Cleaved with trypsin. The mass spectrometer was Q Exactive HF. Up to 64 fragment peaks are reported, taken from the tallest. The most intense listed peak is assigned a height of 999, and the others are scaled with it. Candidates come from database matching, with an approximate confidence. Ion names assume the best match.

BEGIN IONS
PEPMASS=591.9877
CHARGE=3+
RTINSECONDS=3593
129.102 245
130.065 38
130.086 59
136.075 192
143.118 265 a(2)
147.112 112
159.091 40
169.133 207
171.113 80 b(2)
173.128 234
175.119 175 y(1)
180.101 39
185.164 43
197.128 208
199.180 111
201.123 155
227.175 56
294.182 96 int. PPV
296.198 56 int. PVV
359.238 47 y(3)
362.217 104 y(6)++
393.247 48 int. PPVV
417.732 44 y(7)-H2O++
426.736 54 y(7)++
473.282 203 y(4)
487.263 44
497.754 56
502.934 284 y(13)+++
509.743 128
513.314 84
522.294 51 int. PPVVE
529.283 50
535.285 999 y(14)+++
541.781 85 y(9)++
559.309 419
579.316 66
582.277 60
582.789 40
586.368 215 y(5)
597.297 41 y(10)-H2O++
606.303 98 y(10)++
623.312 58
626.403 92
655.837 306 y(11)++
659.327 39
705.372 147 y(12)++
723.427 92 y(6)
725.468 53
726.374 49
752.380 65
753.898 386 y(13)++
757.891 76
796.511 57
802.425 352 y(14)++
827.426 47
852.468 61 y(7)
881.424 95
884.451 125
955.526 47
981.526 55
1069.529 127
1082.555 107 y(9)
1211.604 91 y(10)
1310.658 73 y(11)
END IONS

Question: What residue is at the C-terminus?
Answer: Arginine, written R.

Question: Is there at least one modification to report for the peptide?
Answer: Modifications to report: none.

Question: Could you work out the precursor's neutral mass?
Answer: The neutral mass is 1772.941 Da, from (m/z − 1.00728) × 3.

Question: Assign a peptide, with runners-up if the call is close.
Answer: GIPPVVETEEHLNAIR
Confidence: near certain
Also possible: n/a